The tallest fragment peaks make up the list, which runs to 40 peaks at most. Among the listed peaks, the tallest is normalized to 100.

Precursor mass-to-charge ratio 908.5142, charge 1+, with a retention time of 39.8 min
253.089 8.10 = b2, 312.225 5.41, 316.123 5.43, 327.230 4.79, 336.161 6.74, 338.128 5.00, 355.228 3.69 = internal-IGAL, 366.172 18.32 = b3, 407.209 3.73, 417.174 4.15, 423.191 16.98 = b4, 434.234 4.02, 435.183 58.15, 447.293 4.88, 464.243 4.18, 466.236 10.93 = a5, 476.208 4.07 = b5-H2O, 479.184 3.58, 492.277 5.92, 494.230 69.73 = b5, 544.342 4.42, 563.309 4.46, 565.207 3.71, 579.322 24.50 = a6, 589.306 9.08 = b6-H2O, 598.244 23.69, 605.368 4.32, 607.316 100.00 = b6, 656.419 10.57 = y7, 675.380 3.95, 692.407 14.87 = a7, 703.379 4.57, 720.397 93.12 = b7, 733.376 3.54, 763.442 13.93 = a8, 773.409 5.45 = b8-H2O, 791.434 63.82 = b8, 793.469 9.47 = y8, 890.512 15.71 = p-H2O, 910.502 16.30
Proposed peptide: DHIGALLAV
Certainty: 99%
Calculated monoisotopic mass: 907.5127 Da
Precursor mass error: -6.4 ppm
Backbone bonds with an ion: 8 of 8
Precursor neutral mass: 907.507 Da
Residues the ladder does not order: none

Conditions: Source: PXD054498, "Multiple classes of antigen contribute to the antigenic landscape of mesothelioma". Sample from Homo sapiens. Sample conditions: material: pleural effusion cells; clinical group: epithelioid malignant pleural mesothelioma; extract: HLA class I peptides (W6/32 immunoprecipitation). The spectra come from peptides that were not subjected to protease digestion. Acquired on Bruker Daltonics timsTOF series.